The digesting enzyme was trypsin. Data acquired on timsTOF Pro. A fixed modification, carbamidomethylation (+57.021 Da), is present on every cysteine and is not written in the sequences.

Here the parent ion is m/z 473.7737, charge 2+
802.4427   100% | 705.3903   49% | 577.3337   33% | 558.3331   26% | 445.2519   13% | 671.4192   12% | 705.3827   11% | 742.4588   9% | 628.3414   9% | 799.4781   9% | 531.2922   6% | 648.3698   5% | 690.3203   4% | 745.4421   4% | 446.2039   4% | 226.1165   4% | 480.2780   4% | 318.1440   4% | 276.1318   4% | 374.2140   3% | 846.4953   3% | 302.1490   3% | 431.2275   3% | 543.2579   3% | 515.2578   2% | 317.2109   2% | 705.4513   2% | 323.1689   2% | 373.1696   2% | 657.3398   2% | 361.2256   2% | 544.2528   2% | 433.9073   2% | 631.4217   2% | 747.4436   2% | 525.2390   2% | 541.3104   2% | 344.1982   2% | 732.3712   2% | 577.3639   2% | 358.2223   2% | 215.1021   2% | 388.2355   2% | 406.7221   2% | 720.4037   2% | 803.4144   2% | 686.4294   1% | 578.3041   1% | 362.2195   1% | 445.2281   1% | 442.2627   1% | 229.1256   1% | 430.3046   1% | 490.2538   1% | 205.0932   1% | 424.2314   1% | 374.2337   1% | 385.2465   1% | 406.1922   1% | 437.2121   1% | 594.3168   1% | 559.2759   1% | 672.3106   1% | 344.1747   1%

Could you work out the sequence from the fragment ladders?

The neutral mass of the precursor (m/z 473.7737, 2+) is 945.533 Da.

y series from the C-terminal end, starting value H2O + H+ (19.018):
y? 374.2140: +355.1962 = an open gap
y? 445.2519: +71.0379 = A
y? 558.3331: +113.0812 = L/I
y? 671.4192: +113.0861 = L/I
y? 742.4588: +71.0396 = A
y? 799.4781: +57.0193 = G
How far from the last y ion to MH+? 147.06 = F

b ions: N-terminus first, starting mass one proton (1.007):
b2 205.0932: +204.0859 = possibly F + G (order not shown)
b3 276.1318: +71.0386 = A

Putting the steps together: FGALLA{355.1962}. This is not a full sequence. L = Leu or Ile.

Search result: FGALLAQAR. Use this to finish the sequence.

Gap 355.1962 -> QAR (355.197)
The whole peptide comes to 945.540 Da, against 945.533 measured.

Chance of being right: 99%
Matched peaks:
205.0932 → b2
229.1256 → y2-NH3
276.1318 → b3
374.2140 → y3
445.2519 → y4
541.3104 → y5-NH3
558.3331 → y5
671.4192 → y6
742.4588 → y7
799.4781 → y8